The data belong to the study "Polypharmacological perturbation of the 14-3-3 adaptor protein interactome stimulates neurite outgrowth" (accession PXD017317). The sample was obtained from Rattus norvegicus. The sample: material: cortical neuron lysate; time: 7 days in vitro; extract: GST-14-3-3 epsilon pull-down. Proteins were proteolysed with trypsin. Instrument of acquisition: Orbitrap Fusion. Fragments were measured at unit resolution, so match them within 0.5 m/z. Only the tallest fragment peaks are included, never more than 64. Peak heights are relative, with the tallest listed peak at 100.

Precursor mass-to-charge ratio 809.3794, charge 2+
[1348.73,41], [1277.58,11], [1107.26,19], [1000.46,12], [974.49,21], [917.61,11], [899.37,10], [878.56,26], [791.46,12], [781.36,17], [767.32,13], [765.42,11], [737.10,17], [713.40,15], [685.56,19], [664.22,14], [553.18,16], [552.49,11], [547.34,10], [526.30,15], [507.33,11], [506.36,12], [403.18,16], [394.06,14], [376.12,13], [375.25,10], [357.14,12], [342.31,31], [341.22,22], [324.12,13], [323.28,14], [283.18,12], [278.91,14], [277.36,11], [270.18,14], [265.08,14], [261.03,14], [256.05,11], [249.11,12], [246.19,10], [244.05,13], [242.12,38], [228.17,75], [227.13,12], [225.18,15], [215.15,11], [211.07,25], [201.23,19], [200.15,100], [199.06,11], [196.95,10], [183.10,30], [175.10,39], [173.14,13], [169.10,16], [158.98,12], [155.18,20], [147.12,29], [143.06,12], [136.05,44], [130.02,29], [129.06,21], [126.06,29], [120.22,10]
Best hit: NINIYTYDDMEVK, probability 99%
Molecular formula: C71H108N16O25S
Calculated monoisotopic mass: 1616.7392 Da
Error: +3.1 ppm
Intensity explained: 34%
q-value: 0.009
Protein match: Stathmin-2 (Stmn2, P21818)
Species: Rattus norvegicus
Peak labels:
[1348.73,41] <unassigned>, [1277.58,11] <unassigned>, [1107.26,19] <unassigned>, [1000.46,12] <y8>, [974.49,21] <unassigned>, [917.61,11] <unassigned>, [899.37,10] <y7>, [878.56,26] <unassigned>, [791.46,12] <unassigned>, [781.36,17] <unassigned>, [767.32,13] <unassigned>, [765.42,11] <unassigned>, [737.10,17] <unassigned>, [713.40,15] <unassigned>, [685.56,19] <unassigned>, [664.22,14] <unassigned>, [553.18,16] <unassigned>, [552.49,11] <unassigned>, [547.34,10] <unassigned>, [526.30,15] <unassigned>, [507.33,11] <unassigned>, [506.36,12] <y4>, [403.18,16] <unassigned>, [394.06,14] <unassigned>, [376.12,13] <unassigned>, [375.25,10] <y3>, [357.14,12] <y3-H2O>, [342.31,31] <b3>, [341.22,22] <unassigned>, [324.12,13] <unassigned>, [323.28,14] <unassigned>, [283.18,12] <unassigned>, [278.91,14] <unassigned>, [277.36,11] <unassigned>, [270.18,14] <unassigned>, [265.08,14] <unassigned>, [261.03,14] <unassigned>, [256.05,11] <unassigned>, [249.11,12] <unassigned>, [246.19,10] <y2>, [244.05,13] <unassigned>, [242.12,38] <unassigned>, [228.17,75] <b2>, [227.13,12] <unassigned>, [225.18,15] <unassigned>, [215.15,11] <unassigned>, [211.07,25] <b2-NH3>, [201.23,19] <unassigned>, [200.15,100] <a2>, [199.06,11] <unassigned>, [196.95,10] <unassigned>, [183.10,30] <unassigned>, [175.10,39] <unassigned>, [173.14,13] <unassigned>, [169.10,16] <unassigned>, [158.98,12] <unassigned>, [155.18,20] <unassigned>, [147.12,29] <y1>, [143.06,12] <unassigned>, [136.05,44] <immonium Y>, [130.02,29] <y1-NH3>, [129.06,21] <y1-H2O>, [126.06,29] <unassigned>, [120.22,10] <unassigned>